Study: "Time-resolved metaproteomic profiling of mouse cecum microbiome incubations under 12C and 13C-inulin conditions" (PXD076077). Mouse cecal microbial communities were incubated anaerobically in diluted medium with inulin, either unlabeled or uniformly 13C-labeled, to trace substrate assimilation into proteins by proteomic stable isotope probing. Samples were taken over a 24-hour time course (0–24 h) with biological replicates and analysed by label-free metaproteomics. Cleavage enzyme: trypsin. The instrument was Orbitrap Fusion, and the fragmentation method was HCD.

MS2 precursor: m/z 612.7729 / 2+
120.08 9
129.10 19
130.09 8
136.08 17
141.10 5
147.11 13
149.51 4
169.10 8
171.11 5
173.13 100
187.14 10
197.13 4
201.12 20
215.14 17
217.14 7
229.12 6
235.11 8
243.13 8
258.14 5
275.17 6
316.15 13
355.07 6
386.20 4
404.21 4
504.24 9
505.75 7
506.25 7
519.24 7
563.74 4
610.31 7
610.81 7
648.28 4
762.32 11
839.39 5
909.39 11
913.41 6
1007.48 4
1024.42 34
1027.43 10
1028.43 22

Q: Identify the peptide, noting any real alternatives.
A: SIDFNEDEQK
Probability correct: 0.99
Other contenders: none in contention

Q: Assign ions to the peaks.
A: 120.08 -> imm(F), 129.10 -> y1-H2O, 130.09 -> y1-NH3, 147.11 -> y1, 173.13 -> a2, 201.12 -> b2, 229.12 -> internal ID, 258.14 -> y2-NH3, 275.17 -> y2, 316.15 -> b3, 386.20 -> y3-H2O, 404.21 -> y3, 519.24 -> y4, 648.28 -> y5, 762.32 -> y6, 909.39 -> y7, 1024.42 -> y8

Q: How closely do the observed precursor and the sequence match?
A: The expected m/z is 612.7726, making the error +0.5 ppm.

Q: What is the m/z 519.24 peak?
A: That peak, m/z 519.24, is y4: the last 4 residues (DEQK), charge 1+.

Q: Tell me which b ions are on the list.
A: b2 and b3.